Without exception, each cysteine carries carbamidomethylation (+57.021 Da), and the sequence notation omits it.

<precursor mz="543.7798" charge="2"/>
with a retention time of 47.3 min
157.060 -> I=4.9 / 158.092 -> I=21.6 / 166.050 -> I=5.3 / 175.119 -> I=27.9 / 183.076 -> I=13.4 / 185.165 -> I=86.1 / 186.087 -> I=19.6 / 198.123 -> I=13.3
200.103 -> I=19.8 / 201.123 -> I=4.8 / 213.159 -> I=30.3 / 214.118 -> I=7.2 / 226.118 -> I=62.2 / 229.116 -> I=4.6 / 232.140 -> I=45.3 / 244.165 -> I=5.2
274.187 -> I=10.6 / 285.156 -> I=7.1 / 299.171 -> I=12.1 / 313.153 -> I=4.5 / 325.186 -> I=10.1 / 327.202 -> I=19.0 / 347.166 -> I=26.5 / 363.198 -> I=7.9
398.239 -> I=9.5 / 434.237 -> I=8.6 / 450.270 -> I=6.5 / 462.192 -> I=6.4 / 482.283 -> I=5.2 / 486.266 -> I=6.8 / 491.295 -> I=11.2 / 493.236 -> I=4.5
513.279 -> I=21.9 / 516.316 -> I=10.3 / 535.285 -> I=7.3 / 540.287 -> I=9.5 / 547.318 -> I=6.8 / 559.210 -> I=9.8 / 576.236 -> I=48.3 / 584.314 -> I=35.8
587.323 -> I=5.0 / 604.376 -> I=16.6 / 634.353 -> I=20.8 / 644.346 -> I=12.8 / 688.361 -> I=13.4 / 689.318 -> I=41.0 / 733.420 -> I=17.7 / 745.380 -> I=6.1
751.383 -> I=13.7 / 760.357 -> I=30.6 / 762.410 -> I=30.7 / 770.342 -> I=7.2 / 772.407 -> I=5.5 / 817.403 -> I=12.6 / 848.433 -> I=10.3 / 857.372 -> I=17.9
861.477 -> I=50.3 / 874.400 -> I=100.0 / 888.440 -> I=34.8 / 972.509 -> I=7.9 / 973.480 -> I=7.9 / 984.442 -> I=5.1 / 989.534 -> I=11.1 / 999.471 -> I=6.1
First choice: LVNAINDDGR (secure, 99%)
Mods: none
Monoisotopic mass: 1085.5465 Da
Error: -1.4 ppm
Bonds covered: 8 of 9
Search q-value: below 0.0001
Source protein: Decarboxylase, pyridoxal-dependent (SPO3687, Q5LM77)
Position in protein: 417-426
Protein's organism: Ruegeria pomeroyi
Observed mass: 1085.545 Da
Order taken from the database: L1-V2
What each peak is: y1-NH3 = 158.092, y1 = 175.119, a2 = 185.165, internal-NA = 186.087, b2 = 213.159, internal-VN = 214.118, y2 = 232.140, internal-VNA = 285.156, internal-NAI = 299.171, b3 = 327.202, y3 = 347.166, b4 = 398.239, y4 = 462.192, y5-NH3 = 559.210, y5 = 576.236, y6 = 689.318, y7 = 760.357, y8-NH3 = 857.372, y8 = 874.400
Apparently also in the isolation window: AQAEGDIEVR, 2+, precursor 544.27. Ions: b2 = 200.103, y2 = 274.187, y4 = 516.316, y6 = 688.361, y7 = 817.403, y8 = 888.440

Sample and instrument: Organisms in this study: Alteromonas macleodii and Ruegeria pomeroyi DSS-3. Experimental condition: strain: DSS-3; material: cells; medium: acetate. Peptides were generated by digestion with trypsin. What were the spectra measured on? Orbitrap Fusion.